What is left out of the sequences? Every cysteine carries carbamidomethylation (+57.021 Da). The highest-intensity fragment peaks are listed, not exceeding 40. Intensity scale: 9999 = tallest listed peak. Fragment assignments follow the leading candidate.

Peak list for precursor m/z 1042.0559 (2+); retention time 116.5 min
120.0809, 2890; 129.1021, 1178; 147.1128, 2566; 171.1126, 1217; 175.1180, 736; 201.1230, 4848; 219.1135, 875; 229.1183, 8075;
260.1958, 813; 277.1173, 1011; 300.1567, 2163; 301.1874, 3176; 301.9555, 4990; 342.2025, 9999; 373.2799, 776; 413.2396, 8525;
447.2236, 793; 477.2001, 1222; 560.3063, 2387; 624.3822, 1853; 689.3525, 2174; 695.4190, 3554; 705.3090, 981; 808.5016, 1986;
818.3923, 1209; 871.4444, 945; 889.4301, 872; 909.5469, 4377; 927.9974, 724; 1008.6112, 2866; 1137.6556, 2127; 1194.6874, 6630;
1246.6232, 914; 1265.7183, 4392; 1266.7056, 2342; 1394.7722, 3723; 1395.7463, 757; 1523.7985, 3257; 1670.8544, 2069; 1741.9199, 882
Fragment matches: y1 +K = 147.11; y2 +L = 260.20; y3 +L = 373.28; y5 +NH = 624.38; y6 +A = 695.42; y7 +I = 808.50; y8 +T = 909.55; y9 +V = 1008.61; y10 +E = 1137.66; y11 +G = 1194.69; y12 +A = 1265.72; y13 +E = 1394.77; y14 +E = 1523.80; y15 +F = 1670.85; y16 +A = 1741.92; y17(2+) +L = 928.00; b2 +DI = 229.12; b3 +L = 342.20; b4 +A = 413.24; b5 +F = 560.31; b6 +E = 689.35; b7 +E = 818.39; b8 +A = 889.43; y1-H2O = 129.10; a2 = 201.12; internal AF = 219.11; internal FE = 277.12; internal AFEE = 477.20; Imm-F = 120.08
Match: DILAFEEAGEVTIANHLLK
Posterior probability: 99%
Modifications: none | Elemental formula: C94H151N23O30 | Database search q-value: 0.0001 | Precursor neutral mass: 2082.097 Da | Residues whose order the peaks leave open: D1-I2, N15-H16

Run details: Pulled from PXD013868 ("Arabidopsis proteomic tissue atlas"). Derived from Arabidopsis thaliana. Sample details: strain: Columbia-0; genotype: wild type. The proteins were cleaved with trypsin. Mass spectrometer: Q Exactive HF. Fragmentation method: HCD.